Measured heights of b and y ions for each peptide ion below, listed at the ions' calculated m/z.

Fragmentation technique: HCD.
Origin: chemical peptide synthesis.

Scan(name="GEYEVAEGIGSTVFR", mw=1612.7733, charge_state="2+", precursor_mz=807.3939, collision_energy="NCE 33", msms=[(175.119,20,"y1"),(187.071,20,"b2"),(322.187,13,"y2"),(350.135,31,"b3"),(421.256,5,"y3"),(479.177,28,"b4"),(483.256,1,"y9^2"),(522.303,9,"y4"),(578.246,8,"b5"),(609.336,16,"y5"),(649.283,5,"b6"),(666.357,77,"y6"),(778.325,3,"b7"),(779.441,17,"y7"),(835.347,2,"b8"),(836.462,81,"y8"),(965.505,52,"y9"),(1036.542,100,"y10"),(1135.611,32,"y11"),(1264.653,9,"y12"),(1427.717,2,"y13")])

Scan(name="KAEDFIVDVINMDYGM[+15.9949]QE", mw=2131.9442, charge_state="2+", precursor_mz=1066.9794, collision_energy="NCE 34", msms=[(148.060,18,"y1"),(200.139,14,"b2"),(276.119,100,"y2"),(329.182,37,"b3"),(444.209,48,"b4"),(591.277,50,"b5"),(704.361,81,"b6"),(803.430,76,"b7"),(918.457,75,"b8"),(1017.525,72,"b9"),(1130.609,39,"b10"),(1244.652,11,"b11")])

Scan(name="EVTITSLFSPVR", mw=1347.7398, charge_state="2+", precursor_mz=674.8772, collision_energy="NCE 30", msms=[(175.119,13,"y1"),(229.118,24,"b2"),(330.166,22,"b3"),(371.240,15,"y3"),(443.250,3,"b4"),(458.272,25,"y4"),(544.298,6,"b5"),(605.341,39,"y5"),(718.425,15,"y6"),(805.457,53,"y7"),(906.504,100,"y8"),(1019.588,23,"y9"),(1120.636,36,"y10")])

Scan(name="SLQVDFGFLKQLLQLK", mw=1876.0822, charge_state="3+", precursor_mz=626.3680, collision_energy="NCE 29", msms=[(147.113,15,"y1"),(201.123,50,"b2"),(260.197,14,"y2"),(329.182,18,"b3"),(388.255,9,"y3"),(428.250,3,"b4"),(435.792,3,"y7^2"),(492.334,3,"y8^2"),(501.340,8,"y4"),(594.379,21,"y10^2"),(614.424,5,"y5"),(667.913,30,"y11^2"),(688.882,3,"b12^2"),(725.427,60,"y12^2"),(742.482,9,"y6"),(774.961,89,"y13^2"),(838.990,100,"y14^2"),(870.577,10,"y7"),(983.661,5,"y8"),(1187.751,3,"y10"),(1449.846,3,"y12")])

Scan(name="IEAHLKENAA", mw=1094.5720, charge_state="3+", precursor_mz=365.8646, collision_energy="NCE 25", msms=[(161.092,13,"y2"),(226.119,4,"b4^2"),(243.134,15,"b2"),(275.135,1,"y3"),(323.182,1,"y6^2"),(391.711,45,"y7^2"),(411.229,4,"b7^2"),(427.230,36,"y8^2"),(451.230,21,"b4"),(468.251,12,"b8^2"),(491.751,100,"y9^2"),(503.769,10,"b9^2"),(532.273,15,"y5"),(564.314,5,"b5"),(645.357,22,"y6"),(692.409,2,"b6"),(782.416,5,"y7"),(821.452,4,"b7")])

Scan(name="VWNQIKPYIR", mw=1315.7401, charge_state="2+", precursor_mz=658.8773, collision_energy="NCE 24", msms=[(175.119,32,"y1"),(286.155,41,"b2"),(400.198,16,"b3"),(451.266,5,"y3"),(459.282,5,"y7^2"),(516.303,100,"y8^2"),(528.257,31,"b4"),(548.319,78,"y4"),(609.343,48,"y9^2"),(641.341,32,"b5"),(676.414,71,"y5"),(769.436,5,"b6"),(789.498,39,"y6"),(917.557,23,"y7"),(1029.552,5,"b8"),(1031.600,40,"y8"),(1142.636,10,"b9")])

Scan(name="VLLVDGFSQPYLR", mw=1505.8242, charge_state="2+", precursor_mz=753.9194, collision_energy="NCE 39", msms=[(175.119,37,"y1"),(213.160,100,"b2"),(288.203,5,"y2"),(326.244,18,"b3"),(382.208,1,"y6^2"),(451.266,2,"y3"),(548.319,24,"y4"),(676.378,5,"y5"),(763.410,14,"y6"),(910.478,6,"y7"),(967.500,33,"y8"),(1082.526,29,"y9"),(1181.595,15,"y10"),(1294.679,7,"y11")])

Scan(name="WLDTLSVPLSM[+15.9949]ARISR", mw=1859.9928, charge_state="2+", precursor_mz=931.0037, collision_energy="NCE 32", msms=[(175.119,86,"y1"),(262.151,12,"y2"),(300.171,26,"b2"),(375.235,8,"y3"),(415.198,34,"b3"),(523.792,24,"y9^2"),(573.327,10,"y10^2"),(602.373,11,"y5"),(629.329,14,"b5"),(716.361,13,"b6"),(723.909,100,"y13^2"),(781.422,14,"y14^2"),(800.432,7,"b14^2"),(815.430,13,"b7"),(1046.578,34,"y9"),(1145.646,8,"y10"),(1232.678,11,"y11")])

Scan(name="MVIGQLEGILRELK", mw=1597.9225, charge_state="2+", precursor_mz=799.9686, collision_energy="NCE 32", msms=[(147.113,39,"y1"),(231.116,100,"b2"),(260.197,17,"y2"),(344.200,22,"b3"),(401.222,13,"b4"),(529.280,27,"b5"),(545.341,20,"y4"),(628.372,28,"y11^2"),(658.425,18,"y5"),(684.914,59,"y12^2"),(828.530,71,"y7"),(957.573,77,"y8"),(1070.657,48,"y9"),(1255.737,98,"y11"),(1339.740,16,"b12"),(1368.821,32,"y12")])

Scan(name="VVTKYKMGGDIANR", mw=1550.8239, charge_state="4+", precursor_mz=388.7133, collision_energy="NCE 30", msms=[(175.119,35,"y1"),(180.603,3,"y3^2"),(199.144,18,"b2"),(237.145,1,"y4^2"),(289.162,56,"y2"),(300.192,2,"b3"),(303.174,2,"b8^3"),(360.199,100,"y3"),(451.903,3,"y12^3"),(473.283,6,"y4"),(481.248,2,"y9^2"),(540.281,28,"b10^2"),(562.779,4,"y10^2"),(626.827,3,"y11^2"),(645.331,1,"y6"),(677.351,2,"y12^2"),(702.353,4,"y7"),(833.393,5,"y8"),(1079.555,3,"b10")])

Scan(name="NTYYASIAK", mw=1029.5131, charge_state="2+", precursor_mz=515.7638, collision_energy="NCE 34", msms=[(147.113,22,"y1"),(216.098,34,"b2"),(218.150,45,"y2"),(326.687,1,"y6^2"),(331.234,15,"y3"),(379.161,7,"b3"),(408.219,1,"y7^2"),(418.266,31,"y4"),(489.303,57,"y5"),(652.366,100,"y6"),(815.430,57,"y7"),(916.477,5,"y8")])

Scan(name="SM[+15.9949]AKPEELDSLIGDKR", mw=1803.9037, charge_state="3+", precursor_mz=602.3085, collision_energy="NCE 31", msms=[(175.119,25,"y1"),(235.075,24,"b2"),(294.677,24,"y5^2"),(303.214,88,"y2"),(306.112,17,"b3"),(351.219,7,"y6^2"),(394.735,15,"y7^2"),(395.176,6,"b7^2"),(418.241,6,"y3"),(434.207,6,"b4"),(451.718,6,"b8^2"),(452.248,8,"y8^2"),(475.262,80,"y4"),(508.790,4,"y9^2"),(509.232,24,"b9^2"),(552.747,19,"b10^2"),(588.346,100,"y5"),(609.290,4,"b11^2"),(660.302,3,"b6"),(686.359,50,"y12^2"),(701.430,20,"y6"),(750.407,10,"y13^2"),(785.925,16,"y14^2"),(788.462,30,"y7"),(789.345,23,"b7"),(902.429,10,"b8"),(903.489,25,"y8"),(1016.573,7,"y9"),(1104.488,20,"b10"),(1145.616,3,"y10"),(1217.572,10,"b11"),(1371.711,3,"y12")])